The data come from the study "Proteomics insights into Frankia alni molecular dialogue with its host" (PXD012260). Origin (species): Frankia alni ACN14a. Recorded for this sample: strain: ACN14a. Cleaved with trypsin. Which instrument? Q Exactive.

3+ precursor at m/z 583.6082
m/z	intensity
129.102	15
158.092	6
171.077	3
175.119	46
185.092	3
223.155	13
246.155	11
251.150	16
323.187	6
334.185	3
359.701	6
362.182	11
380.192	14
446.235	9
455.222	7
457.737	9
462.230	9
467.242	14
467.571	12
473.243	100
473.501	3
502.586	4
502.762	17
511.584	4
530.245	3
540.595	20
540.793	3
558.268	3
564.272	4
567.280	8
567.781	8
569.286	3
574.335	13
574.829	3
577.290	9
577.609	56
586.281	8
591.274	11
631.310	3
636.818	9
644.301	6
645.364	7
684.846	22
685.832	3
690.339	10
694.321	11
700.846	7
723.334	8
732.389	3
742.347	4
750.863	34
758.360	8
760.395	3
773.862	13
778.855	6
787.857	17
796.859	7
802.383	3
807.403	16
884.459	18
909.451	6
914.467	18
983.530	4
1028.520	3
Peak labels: y1 at 175.119, y4 at 462.230, y5 at 591.274, y6 at 690.339, y8^2+ at 467.242, y9^2+ at 502.762, y10^2+ at 567.280, y12^3+ at 473.243, y13^3+ at 511.584, y14^3+ at 540.595, b9^2+ at 530.245, b11^2+ at 644.301, b13^2+ at 723.334, b14^2+ at 787.857, y1-17 at 158.092, y11-17^2+ at 636.818, y12-17^2+ at 700.846, y13-17^2+ at 758.360, b14-18^2+ at 778.855, precursor-18^3+ at 577.609, y10^2+ iso1 at 567.781
Assignment: ESDQREASRVEASER (98%)
Molecular formula: C67H113N25O30 | Theoretical neutral mass: 1747.8085 Da | Error: -3.3 ppm | Intensity explained: 50% | Organism: Frankia alni | Precursor neutral mass: 1747.803 Da
Apparently also in the isolation window: ELHPDKNPGDAKAEAR (3+), giving y2 at 246.155, b3 at 380.192, y4 at 446.235, y5 at 574.335, y6 at 645.364, y7 at 760.395, y9 at 914.467, y10 at 1028.520